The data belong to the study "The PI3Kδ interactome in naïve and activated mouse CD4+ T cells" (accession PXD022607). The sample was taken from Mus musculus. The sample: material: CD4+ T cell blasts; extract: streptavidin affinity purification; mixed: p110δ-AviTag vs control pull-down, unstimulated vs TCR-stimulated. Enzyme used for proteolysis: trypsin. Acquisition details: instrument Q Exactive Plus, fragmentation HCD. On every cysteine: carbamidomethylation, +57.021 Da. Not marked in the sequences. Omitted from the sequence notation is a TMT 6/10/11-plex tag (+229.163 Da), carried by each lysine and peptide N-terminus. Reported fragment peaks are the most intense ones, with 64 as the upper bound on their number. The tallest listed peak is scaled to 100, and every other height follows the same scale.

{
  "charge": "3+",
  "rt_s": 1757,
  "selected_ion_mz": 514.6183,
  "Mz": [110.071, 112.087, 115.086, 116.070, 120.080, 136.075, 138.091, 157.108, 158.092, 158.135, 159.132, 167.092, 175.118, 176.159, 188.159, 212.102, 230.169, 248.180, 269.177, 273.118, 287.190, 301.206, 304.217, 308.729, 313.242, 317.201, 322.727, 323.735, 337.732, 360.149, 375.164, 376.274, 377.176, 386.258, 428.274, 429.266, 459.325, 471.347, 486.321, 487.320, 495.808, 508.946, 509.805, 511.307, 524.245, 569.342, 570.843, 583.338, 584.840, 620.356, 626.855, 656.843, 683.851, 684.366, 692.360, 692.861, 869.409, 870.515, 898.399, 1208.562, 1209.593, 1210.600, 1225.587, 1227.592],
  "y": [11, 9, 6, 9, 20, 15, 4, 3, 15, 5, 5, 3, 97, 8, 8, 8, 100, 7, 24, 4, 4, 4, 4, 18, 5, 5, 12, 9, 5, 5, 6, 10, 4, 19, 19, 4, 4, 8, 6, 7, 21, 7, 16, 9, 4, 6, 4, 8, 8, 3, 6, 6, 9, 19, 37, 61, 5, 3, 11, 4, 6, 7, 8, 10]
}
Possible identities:
1. GKPNYFSDR	99%
Modified residues: only the fixed ones | Calculated monoisotopic mass: 1540.8404 Da | Mass error: -4.7 ppm | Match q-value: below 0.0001 | Protein match: ATP-dependent RNA helicase DDX3Y (Ddx3y, Q62095) | Protein positions: 80-88 | Neutral mass: 1540.833 Da
Ions assigned: 175.118 y1, 377.176 y3, 524.245 y4, 898.399 y7, 287.190 b1, 322.727 b2++, 428.274 b4++, 509.805 b5++, 583.338 b6++, 626.855 b7++, 684.366 b8++, 157.108 y1-H2O, 158.092 y1-NH3, 273.118 y2-NH3, 360.149 y3-NH3, 508.946 prec-NH3+++, 375.164 int. PNY, 112.087 imm. R-NH3, 120.080 imm. F, 136.075 imm. Y, 230.169 intact tag